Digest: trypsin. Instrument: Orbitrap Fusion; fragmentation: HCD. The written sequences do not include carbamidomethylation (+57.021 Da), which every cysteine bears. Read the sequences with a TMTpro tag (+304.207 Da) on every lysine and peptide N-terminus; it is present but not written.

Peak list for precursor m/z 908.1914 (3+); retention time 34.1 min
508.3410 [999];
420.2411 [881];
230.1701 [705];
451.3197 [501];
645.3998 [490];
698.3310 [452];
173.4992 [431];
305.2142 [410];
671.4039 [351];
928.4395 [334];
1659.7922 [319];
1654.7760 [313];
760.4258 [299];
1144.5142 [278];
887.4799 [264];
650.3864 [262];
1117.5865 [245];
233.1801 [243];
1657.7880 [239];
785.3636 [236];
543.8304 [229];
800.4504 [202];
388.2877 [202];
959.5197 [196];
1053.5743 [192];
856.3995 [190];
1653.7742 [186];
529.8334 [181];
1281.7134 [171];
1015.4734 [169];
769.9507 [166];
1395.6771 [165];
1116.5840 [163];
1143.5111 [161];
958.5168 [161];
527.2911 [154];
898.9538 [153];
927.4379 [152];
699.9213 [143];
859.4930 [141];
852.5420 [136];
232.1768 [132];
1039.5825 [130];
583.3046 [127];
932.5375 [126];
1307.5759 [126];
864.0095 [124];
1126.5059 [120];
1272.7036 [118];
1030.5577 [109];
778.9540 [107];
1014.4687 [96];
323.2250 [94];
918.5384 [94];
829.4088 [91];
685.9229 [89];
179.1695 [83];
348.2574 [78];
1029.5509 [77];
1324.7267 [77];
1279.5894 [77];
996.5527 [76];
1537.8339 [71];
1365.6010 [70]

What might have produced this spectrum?
DKPHVNVGTIGHVDHGK (confident, 99%)

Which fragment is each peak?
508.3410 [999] y2;
420.2411 [881] b1;
230.1701 [705] none;
451.3197 [501] y1;
645.3998 [490] y3;
698.3310 [452] none;
173.4992 [431] none;
305.2142 [410] tag ion;
671.4039 [351] none;
928.4395 [334] none;
1659.7922 [319] none;
1654.7760 [313] none;
760.4258 [299] y4;
1144.5142 [278] none;
887.4799 [264] y14++;
650.3864 [262] b6++;
1117.5865 [245] none;
233.1801 [243] none;
1657.7880 [239] none;
785.3636 [236] none;
543.8304 [229] b4++;
800.4504 [202] none;
388.2877 [202] none;
959.5197 [196] none;
1053.5743 [192] y7;
856.3995 [190] none;
1653.7742 [186] none;
529.8334 [181] none;
1281.7134 [171] none;
1015.4734 [169] none;
769.9507 [166] b9-H2O++;
1395.6771 [165] none;
1116.5840 [163] none;
1143.5111 [161] none;
958.5168 [161] none;
527.2911 [154] y7++;
898.9538 [153] none;
927.4379 [152] none;
699.9213 [143] b7++;
859.4930 [141] y5;
852.5420 [136] b2;
232.1768 [132] none;
1039.5825 [130] b14++;
583.3046 [127] none;
932.5375 [126] b12++;
1307.5759 [126] none;
864.0095 [124] b11++;
1126.5059 [120] none;
1272.7036 [118] none;
1030.5577 [109] none;
778.9540 [107] b9++;
1014.4687 [96] none;
323.2250 [94] none;
918.5384 [94] none;
829.4088 [91] none;
685.9229 [89] none;
179.1695 [83] none;
348.2574 [78] none;
1029.5509 [77] none;
1324.7267 [77] y10;
1279.5894 [77] none;
996.5527 [76] y6;
1537.8339 [71] y12;
1365.6010 [70] none

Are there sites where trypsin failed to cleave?
No missed sites.

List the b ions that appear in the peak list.
b1, b2, b4, b6, b7, b9, b11, b12 and b14.